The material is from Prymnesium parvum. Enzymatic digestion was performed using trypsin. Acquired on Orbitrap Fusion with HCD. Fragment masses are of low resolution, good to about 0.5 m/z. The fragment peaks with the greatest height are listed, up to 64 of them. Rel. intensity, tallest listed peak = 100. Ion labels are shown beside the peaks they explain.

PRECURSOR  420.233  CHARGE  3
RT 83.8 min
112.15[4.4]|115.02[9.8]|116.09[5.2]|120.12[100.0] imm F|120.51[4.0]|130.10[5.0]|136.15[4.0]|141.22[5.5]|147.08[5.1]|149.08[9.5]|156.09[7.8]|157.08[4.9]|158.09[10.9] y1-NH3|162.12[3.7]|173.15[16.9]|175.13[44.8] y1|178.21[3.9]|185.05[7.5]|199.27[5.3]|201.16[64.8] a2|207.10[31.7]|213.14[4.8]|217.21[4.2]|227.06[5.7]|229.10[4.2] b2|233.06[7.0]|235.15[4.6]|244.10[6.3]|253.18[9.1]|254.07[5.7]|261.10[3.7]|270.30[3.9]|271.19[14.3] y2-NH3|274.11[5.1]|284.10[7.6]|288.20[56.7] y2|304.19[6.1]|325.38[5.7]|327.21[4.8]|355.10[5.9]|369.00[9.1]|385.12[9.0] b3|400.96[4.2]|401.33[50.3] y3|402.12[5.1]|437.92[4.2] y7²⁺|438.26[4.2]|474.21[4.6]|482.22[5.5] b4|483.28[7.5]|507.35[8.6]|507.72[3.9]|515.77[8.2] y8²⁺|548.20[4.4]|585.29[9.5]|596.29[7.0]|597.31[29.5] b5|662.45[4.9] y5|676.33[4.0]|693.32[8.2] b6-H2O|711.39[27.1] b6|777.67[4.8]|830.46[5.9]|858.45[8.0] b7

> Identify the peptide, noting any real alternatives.
DIRPDNFLLR
Chance of being right: 0.99
Alternatives: none close